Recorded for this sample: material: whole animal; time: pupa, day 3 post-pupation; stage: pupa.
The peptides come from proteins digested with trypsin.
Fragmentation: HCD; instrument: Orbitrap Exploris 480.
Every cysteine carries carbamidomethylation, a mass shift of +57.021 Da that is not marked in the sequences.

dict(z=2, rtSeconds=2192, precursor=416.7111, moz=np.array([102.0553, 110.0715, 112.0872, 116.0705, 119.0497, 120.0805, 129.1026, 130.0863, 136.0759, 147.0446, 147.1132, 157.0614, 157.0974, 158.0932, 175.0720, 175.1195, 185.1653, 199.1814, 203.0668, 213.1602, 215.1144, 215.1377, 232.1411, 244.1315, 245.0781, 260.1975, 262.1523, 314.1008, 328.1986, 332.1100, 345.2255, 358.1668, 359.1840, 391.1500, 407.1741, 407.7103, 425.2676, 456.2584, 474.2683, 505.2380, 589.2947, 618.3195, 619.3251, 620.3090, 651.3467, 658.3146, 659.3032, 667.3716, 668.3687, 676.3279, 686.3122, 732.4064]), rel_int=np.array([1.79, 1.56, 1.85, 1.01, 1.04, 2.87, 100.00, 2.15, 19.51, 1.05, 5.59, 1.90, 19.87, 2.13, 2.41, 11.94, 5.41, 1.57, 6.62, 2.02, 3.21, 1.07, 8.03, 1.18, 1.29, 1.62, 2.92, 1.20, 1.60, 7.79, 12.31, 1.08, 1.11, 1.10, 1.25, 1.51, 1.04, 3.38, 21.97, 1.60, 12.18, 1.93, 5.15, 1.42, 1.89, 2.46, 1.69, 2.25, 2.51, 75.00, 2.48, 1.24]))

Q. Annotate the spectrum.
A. 175.12 is y1, 232.14 is y2, 345.23 is y3, 474.27 is y4, 589.29 is y5, 676.33 is y6, 157.10 is b2, 244.13 is b3, 158.09 is y1-NH3, 215.11 is y2-NH3, 328.20 is y3-NH3, 456.26 is y4-H2O, 659.30 is y6-NH3, 129.10 is a2, 407.71 is prec-H2O 2+, 175.07 is internal SD-CO, 203.07 is internal SD, 245.08 is internal DE, 314.10 is internal SDE-H2O, 332.11 is internal SDE, 102.06 is imm(E), 112.09 is imm(R-NH3)

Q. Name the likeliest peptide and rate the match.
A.
1. GVSDELGR	very high, 99%

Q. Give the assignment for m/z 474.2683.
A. Identity of m/z 474.2683: y4 - the last 4 residues (ELGR), charge 1+.

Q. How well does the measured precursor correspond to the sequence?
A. The calculated value is m/z 416.7116, and the resulting error is -1.2 ppm.